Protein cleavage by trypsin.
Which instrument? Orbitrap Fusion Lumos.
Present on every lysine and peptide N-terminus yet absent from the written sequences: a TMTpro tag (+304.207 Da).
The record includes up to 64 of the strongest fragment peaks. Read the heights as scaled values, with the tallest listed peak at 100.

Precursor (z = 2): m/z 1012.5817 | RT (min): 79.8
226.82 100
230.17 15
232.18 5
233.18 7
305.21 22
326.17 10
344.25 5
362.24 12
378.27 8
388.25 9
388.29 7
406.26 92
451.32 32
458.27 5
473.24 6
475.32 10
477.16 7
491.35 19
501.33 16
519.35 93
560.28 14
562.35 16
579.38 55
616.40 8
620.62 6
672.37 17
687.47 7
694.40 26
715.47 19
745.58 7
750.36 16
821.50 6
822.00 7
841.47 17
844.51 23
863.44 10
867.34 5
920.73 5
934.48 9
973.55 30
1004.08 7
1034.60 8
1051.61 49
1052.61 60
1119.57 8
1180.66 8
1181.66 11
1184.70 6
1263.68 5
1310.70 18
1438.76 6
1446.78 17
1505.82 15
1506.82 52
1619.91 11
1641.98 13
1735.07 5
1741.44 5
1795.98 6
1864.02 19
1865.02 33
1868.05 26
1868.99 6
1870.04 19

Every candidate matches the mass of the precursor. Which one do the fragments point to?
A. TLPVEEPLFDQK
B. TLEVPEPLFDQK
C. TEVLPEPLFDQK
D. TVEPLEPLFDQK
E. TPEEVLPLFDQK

Final answer: A, TLPVEEPLFDQK. Number of matched b and y ions: 13 for A, 11 for B, 9 for C, 9 for D and 7 for E.

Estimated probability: 0.99
Annotated peaks:
305.21	whole tag
326.17	int PVE
378.27	a1
406.26	b1
451.32	y1
473.24	int PLFD
491.35	a2
501.33	b2-H2O
519.35	b2
562.35	y2-NH3
579.38	y2
616.40	b3
687.47	a4
694.40	y3
715.47	b4
841.47	y4
844.51	b5
973.55	b6
1051.61	y6
1052.61	y6 iso1
1180.66	y7
1505.82	y10
Likely interfering peptide: DSENIAQGIYPVEVLKPETVAR [z=3] - y6 672.37, b4 750.36, b5 863.44, b6 934.48, b8 1119.57, y12 1641.98